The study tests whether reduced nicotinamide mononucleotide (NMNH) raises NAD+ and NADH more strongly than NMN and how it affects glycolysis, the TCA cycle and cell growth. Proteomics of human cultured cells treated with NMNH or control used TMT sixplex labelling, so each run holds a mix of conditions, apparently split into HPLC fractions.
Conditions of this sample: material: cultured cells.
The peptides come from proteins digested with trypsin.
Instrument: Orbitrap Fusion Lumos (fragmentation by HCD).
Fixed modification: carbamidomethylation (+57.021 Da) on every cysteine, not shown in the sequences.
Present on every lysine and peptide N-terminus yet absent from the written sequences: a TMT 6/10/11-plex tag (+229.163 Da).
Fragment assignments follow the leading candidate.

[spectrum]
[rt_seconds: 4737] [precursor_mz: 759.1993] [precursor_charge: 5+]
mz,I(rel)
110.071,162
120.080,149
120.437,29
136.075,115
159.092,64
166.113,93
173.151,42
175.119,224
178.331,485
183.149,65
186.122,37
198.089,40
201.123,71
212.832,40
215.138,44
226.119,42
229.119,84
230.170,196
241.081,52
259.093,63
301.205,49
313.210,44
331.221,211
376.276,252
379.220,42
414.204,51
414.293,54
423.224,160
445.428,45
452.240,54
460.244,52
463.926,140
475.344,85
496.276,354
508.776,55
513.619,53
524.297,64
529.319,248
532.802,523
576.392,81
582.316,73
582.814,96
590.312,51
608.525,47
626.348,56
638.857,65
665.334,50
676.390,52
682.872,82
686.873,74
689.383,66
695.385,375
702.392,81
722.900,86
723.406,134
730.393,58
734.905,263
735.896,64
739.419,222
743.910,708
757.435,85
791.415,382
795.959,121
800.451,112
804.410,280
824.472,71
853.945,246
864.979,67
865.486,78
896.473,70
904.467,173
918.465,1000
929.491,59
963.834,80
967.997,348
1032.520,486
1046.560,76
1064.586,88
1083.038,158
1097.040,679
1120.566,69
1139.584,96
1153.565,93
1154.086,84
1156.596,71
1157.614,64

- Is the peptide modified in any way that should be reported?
  Negative.

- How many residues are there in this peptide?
  Its length is 31 residues.

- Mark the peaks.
  110.071 -> imm H; 120.080 -> imm F; 166.113 -> y2²⁺; 175.119 -> y1; 201.123 -> internal IS; 215.138 -> internal IT; 229.119 -> internal LD; 230.170 -> cleaved tag; 241.081 -> internal EE-H2O; 259.093 -> internal EE; 301.205 -> b1; 313.210 -> y2-H2O; 331.221 -> y2; 379.220 -> y6²⁺; 414.293 -> b2; 423.224 -> internal PPID; 463.926 -> y12³⁺; 496.276 -> y13³⁺; 529.319 -> b3; 532.802 -> y9²⁺; 590.312 -> y10²⁺; 676.390 -> b4; 686.873 -> y12-NH3²⁺; 695.385 -> y12²⁺; 734.905 -> y13-H2O²⁺; 739.419 -> y6-H2O; 743.910 -> y13²⁺; 757.435 -> y6; 791.415 -> b5; 800.451 -> y14²⁺; 804.410 -> b12²⁺; 853.945 -> b13²⁺; 864.979 -> y15²⁺; 865.486 -> y15²⁺ 13C; 918.465 -> b14²⁺; 929.491 -> y16²⁺; 967.997 -> b15²⁺; 1032.520 -> b16²⁺; 1064.586 -> y9; 1097.040 -> b17²⁺; 1120.566 -> b8; 1157.614 -> y20²⁺

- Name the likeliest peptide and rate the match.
  ALDFDISETRTEVEVEELPPIDHGIPITDRR
Certainty: 99%

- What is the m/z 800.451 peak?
  m/z: 800.451 | Ion: y14²⁺ | Description: the last 14 residues (LPPIDHGIPITDRR), charge 2+

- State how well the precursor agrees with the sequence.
  +0.5 ppm, based on a calculated m/z of 759.1989.

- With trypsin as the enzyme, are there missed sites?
  Cleavage was missed after R10 and R30, for a total of 2.